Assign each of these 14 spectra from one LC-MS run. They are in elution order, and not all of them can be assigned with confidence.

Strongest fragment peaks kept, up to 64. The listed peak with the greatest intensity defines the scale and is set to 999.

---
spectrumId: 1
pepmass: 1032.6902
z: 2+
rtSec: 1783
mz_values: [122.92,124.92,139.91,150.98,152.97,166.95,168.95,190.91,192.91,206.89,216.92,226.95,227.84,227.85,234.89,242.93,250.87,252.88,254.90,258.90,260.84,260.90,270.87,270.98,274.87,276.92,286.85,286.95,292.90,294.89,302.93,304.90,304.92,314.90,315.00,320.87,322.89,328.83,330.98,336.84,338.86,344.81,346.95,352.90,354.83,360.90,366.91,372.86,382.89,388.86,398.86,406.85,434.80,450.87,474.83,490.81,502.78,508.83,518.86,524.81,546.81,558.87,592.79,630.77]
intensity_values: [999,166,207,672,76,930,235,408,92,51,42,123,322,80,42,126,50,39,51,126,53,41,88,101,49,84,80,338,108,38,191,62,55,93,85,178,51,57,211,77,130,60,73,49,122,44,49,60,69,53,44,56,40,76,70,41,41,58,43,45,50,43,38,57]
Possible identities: no confident match
Precursor neutral mass: 2063.366 Da

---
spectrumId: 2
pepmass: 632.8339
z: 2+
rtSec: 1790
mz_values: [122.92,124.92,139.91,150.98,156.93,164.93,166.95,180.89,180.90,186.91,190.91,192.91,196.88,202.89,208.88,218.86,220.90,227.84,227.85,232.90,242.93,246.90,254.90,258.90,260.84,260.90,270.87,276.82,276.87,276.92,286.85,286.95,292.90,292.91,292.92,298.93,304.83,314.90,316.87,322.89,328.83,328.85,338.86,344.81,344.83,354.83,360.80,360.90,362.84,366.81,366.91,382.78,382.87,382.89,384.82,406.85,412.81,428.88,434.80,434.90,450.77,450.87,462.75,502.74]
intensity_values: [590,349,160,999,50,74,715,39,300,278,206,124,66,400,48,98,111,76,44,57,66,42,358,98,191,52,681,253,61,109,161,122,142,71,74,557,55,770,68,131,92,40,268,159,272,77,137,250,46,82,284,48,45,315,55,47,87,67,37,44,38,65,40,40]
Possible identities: unknown
Precursor neutral mass: 1263.653 Da

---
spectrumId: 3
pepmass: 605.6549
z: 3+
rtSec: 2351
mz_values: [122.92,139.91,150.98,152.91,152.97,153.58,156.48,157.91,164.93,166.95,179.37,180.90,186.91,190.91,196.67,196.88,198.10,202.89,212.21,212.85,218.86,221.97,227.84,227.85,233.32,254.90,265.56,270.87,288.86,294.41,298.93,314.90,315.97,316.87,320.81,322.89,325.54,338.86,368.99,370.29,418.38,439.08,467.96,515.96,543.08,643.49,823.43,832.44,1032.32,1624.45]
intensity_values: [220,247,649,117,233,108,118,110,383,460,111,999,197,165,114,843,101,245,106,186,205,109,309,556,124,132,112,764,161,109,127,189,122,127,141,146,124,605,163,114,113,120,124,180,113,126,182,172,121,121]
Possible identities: unknown
Precursor neutral mass: 1813.943 Da

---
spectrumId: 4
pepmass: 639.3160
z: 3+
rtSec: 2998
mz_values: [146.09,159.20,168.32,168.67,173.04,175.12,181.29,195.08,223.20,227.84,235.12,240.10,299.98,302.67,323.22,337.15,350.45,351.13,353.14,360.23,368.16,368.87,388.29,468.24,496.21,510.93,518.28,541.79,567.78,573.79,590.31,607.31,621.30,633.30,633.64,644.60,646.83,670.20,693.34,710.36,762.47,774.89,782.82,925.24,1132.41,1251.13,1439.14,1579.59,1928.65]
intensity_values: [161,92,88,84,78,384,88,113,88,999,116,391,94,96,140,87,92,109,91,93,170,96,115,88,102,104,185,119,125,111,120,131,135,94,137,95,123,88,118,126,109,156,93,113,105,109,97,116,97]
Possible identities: unknown
Precursor neutral mass: 1914.926 Da

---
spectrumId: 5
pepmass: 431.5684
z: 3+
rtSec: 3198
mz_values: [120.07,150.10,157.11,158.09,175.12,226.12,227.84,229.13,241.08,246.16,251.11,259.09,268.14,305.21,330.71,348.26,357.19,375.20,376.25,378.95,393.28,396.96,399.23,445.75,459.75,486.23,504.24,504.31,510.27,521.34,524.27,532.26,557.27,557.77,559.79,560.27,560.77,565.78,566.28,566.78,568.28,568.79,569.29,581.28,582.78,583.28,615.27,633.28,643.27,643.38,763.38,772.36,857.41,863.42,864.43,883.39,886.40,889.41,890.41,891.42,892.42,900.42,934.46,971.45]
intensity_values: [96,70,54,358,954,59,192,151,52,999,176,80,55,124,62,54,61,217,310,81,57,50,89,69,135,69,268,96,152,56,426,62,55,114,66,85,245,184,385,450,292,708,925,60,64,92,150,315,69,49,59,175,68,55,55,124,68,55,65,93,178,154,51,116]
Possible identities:
1) [+304.2071]-AQREEEAR (near certain, 98%)
Modifications: a TMTpro tag on the N-terminus | Intensity explained: 47% | Precursor neutral mass: 1291.683 Da
Fragment matches:
157.11	y1-H2O
158.09	y1-NH3
175.12	y1
229.13	y2-NH3
241.08	int. EE-H2O
246.16	y2
259.09	int. EE
305.21	whole tag
330.71	b3^2
348.26	a1
357.19	y3-H2O
375.20	y3
376.25	b1
459.75	b5^2
486.23	y4-H2O
504.24	y4
504.31	b2
524.27	b6^2
559.79	b7^2
615.27	y5-H2O
633.28	y5
643.38	b3-NH3
772.36	y6-NH3
900.42	y7-NH3

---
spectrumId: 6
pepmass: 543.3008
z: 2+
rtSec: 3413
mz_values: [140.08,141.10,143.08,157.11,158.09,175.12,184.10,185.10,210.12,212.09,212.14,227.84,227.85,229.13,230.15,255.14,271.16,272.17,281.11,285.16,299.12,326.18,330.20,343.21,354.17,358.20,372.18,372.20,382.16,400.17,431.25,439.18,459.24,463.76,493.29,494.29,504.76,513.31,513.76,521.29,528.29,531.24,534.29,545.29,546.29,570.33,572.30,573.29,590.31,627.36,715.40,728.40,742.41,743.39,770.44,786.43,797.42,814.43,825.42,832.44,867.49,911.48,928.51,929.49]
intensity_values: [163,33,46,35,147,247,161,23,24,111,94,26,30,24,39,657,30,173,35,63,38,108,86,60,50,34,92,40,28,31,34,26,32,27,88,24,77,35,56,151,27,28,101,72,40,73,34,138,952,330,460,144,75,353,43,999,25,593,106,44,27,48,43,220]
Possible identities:
1) [+304.2071]-STYSAPR (toss-up, 40%)
Precursor neutral mass: 1084.587 Da
Fragment matches:
157.11	y1-H2O
158.09	y1-NH3
175.12	y1
255.14	y2-NH3
272.17	y2
326.18	y3-NH3
343.21	y3
493.29	b2
534.29	precursor-H2O^2
715.40	a4
743.39	b4
786.43	a5
814.43	b5
911.48	b6

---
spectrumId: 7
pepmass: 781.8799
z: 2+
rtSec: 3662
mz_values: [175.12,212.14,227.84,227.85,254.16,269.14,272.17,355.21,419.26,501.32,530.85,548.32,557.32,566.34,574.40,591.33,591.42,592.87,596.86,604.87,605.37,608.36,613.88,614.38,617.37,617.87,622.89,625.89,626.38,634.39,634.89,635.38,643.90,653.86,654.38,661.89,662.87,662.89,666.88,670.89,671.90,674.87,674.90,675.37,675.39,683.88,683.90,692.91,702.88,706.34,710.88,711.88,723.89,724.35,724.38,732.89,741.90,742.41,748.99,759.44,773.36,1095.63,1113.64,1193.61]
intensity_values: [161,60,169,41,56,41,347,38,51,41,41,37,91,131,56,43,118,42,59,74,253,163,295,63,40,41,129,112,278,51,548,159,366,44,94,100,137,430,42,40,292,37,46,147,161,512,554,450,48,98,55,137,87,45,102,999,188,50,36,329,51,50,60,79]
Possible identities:
1) [+304.2071]-NTRT[+79.9663]PRT[+79.9663]PR (toss-up, 60%)
2) [+304.2071]-NT[+79.9663]RTPRT[+79.9663]PR (long shot, 15%)
Precursor neutral mass: 1561.745 Da
Fragment matches for the leading candidate:
175.12	y1
254.16	y2-H2O
272.17	y2
355.21	y3-H3PO4
419.26	b1
608.36	y5-H3PO4
706.34	y5
732.89	precursor-H3PO4^2
759.44	b4-H3PO4
773.36	precursor-NH3^2
1193.61	b7-H3PO4

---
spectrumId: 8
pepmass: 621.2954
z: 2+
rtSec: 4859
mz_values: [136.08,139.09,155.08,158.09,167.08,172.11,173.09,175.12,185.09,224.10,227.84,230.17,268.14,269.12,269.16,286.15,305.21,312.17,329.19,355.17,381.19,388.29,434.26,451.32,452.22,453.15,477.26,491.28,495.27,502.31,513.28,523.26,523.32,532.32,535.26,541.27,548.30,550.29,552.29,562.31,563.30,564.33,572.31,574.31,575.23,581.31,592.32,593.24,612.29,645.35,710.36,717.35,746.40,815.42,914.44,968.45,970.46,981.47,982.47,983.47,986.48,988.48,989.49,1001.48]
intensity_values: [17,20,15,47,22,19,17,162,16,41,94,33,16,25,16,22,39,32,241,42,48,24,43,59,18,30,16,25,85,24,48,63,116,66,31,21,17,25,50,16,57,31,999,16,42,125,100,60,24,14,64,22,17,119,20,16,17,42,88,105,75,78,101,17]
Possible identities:
1) [+304.2071]-EGTPGS[+79.9663]PGR (likely, 75%)
Precursor neutral mass: 1240.576 Da
Fragment matches:
155.08	int. PG
158.09	y1-NH3
175.12	y1
305.21	whole tag
312.17	y3-NH3
329.19	y3
434.26	b1
491.28	b2
552.29	y6-H3PO4
564.33	a3
572.31	precursor-H3PO4^2
574.31	b3-H2O
592.32	b3
612.29	precursor-H2O^2
710.36	y8-H3PO4
746.40	b5
815.42	b6-H3PO4

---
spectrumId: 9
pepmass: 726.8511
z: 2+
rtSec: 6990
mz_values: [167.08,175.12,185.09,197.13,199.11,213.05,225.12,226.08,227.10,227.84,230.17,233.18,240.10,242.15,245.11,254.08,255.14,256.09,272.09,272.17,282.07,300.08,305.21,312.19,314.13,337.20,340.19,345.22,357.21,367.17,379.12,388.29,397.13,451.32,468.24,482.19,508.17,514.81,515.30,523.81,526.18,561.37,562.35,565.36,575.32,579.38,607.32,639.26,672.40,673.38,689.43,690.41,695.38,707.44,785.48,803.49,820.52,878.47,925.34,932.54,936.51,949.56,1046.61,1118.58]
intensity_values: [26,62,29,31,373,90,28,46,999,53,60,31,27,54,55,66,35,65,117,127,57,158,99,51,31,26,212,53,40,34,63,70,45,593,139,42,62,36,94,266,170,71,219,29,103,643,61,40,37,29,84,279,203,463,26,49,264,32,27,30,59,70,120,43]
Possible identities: not identified
Precursor neutral mass: 1451.688 Da

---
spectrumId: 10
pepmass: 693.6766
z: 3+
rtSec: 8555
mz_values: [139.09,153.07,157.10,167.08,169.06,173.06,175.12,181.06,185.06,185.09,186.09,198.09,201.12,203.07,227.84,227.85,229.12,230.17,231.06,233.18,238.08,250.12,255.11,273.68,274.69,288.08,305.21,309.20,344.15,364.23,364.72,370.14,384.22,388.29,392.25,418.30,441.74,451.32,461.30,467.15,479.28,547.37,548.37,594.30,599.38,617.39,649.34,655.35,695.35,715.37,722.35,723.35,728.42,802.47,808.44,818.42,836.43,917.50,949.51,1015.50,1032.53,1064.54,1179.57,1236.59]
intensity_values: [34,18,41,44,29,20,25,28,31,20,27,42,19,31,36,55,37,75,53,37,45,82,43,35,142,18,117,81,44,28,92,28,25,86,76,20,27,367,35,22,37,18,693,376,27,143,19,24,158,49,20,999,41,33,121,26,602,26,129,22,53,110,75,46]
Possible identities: no confident match
Precursor neutral mass: 2078.008 Da

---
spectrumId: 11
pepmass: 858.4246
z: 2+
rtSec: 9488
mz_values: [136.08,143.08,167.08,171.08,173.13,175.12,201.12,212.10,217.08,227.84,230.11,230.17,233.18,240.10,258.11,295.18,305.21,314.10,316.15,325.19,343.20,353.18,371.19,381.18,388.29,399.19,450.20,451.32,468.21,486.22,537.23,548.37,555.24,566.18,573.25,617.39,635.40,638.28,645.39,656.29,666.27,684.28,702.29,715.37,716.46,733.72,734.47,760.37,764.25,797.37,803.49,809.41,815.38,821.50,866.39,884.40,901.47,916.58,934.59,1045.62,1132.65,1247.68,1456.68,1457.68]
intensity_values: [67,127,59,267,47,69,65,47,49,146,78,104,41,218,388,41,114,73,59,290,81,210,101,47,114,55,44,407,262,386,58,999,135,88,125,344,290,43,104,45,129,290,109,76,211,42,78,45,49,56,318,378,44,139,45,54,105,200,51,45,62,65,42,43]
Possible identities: unknown
Precursor neutral mass: 1714.835 Da

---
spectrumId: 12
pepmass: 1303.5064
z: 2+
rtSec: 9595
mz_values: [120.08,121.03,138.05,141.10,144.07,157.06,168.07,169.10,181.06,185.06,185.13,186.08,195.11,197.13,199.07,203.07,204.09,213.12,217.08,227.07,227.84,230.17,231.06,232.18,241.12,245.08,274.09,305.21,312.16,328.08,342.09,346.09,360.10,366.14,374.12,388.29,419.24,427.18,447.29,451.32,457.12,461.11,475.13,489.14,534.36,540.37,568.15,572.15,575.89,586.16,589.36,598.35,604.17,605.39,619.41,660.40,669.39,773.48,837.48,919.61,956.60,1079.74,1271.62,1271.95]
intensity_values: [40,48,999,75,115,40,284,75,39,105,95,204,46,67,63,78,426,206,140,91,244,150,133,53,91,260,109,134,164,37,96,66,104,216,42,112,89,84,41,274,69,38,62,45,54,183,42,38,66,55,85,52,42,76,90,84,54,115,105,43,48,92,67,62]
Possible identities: no peptide assigned
Precursor neutral mass: 2604.998 Da

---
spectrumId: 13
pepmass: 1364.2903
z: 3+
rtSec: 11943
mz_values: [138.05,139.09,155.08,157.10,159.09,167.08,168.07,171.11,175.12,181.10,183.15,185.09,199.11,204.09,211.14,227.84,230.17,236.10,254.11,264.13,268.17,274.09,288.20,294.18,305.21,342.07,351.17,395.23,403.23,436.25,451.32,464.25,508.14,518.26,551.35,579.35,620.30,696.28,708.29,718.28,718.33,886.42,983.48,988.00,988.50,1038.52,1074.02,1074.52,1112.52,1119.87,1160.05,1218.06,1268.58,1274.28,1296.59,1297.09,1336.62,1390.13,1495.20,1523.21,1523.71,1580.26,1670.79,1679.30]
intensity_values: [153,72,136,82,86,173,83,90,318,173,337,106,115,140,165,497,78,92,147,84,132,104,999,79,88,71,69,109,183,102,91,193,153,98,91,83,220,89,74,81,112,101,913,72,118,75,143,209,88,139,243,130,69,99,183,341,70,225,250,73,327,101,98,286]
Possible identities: unknown
Precursor neutral mass: 4089.849 Da

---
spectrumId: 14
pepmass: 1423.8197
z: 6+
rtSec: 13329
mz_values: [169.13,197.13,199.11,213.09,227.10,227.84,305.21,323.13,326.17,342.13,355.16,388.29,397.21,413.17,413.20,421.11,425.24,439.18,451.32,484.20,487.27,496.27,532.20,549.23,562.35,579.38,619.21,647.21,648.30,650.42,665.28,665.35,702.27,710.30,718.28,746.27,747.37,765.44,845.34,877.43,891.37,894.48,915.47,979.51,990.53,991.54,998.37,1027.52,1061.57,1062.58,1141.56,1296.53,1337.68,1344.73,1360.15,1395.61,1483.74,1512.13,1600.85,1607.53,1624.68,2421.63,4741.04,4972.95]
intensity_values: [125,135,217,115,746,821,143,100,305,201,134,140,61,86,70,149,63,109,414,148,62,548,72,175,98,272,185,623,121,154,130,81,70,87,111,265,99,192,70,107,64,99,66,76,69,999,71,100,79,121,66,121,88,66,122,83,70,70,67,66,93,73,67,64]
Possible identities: unassigned
Precursor neutral mass: 8536.875 Da

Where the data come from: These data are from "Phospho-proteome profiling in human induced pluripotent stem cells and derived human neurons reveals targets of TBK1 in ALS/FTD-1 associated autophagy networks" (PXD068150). The sample was prepared from Homo sapiens. Conditions of this sample: method: TMTpro 18-plex, Orbitrap HCD MS2. Proteins were proteolysed with trypsin. How were the ions fragmented? By HCD.